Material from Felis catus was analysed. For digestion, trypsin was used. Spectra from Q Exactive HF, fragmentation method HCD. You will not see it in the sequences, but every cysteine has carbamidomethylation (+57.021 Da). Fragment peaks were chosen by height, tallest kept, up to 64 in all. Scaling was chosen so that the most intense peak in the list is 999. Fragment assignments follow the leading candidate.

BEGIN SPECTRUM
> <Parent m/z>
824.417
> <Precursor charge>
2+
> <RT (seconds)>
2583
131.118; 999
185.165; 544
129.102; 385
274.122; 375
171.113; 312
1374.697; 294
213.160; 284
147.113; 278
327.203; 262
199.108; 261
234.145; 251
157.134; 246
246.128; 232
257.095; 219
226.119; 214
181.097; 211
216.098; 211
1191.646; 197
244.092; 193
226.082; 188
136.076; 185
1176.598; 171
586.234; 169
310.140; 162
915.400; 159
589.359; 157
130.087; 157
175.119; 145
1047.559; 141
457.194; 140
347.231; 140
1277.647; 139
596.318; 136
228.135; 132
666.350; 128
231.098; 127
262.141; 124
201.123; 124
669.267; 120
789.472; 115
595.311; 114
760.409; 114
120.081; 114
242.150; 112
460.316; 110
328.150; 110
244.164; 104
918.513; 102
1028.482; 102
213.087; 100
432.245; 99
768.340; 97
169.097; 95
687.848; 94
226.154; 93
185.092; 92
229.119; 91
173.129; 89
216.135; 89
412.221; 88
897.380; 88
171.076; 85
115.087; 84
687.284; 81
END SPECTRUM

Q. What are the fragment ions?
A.
  129.102 y_1-H2O
  130.087 y_1-NH3
  147.113 y_1
  216.135 y_2-H2O
  234.145 y_2
  246.128 a_2
  274.122 b_2
  310.140 int(PTE-H2O)
  328.150 int(PTE)
  347.231 y_3
  457.194 int(PTEE)
  460.316 y_4
  586.234 int(PTEEE)
  589.359 y_5
  687.284 int(PTEEET)
  687.848 y_12^2
  789.472 y_7
  918.513 y_8
  1047.559 y_9
  1176.598 y_10
  1277.647 y_11
  1374.697 y_12

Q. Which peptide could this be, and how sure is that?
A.
1. LCPTEEETVELLSK | 99%
Apparently also in the isolation window: VINEPTAAALAYGLDK (2+, m/z 823.43): b_2 213.160, y_2 262.141, b_3 327.203, y_4 432.245, y_5 595.311, y_6 666.350